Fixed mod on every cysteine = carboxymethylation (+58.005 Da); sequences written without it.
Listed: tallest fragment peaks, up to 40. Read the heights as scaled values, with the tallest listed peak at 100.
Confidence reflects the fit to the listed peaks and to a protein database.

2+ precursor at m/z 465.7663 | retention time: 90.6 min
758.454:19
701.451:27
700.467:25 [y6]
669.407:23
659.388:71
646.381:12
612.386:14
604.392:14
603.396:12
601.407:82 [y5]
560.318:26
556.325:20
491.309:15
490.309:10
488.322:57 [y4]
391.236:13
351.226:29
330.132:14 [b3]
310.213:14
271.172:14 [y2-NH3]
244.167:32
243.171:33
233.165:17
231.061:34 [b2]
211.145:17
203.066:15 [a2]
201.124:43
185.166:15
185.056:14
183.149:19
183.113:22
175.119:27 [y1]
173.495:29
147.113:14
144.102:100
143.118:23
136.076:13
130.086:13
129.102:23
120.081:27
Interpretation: DDVLTVIR
Certainty: confident
Modified residues: none; Molecular formula: C40H71N11O14; Theoretical neutral mass: 929.5182 Da; Error: -0.2 ppm; Bond coverage: 4 of 7; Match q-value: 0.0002; Precursor neutral mass: 929.518 Da; Order not shown by the fragments: T5-I7

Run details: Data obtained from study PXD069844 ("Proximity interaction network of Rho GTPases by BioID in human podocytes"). The sample under study is from Homo sapiens. Sample conditions: material: immortalized podocytes, streptavidin pulldown; treatment: BioID bait Rac1; genotype: nucleotide-free mutant. Digested with trypsin. The mass spectrometer was Orbitrap Fusion.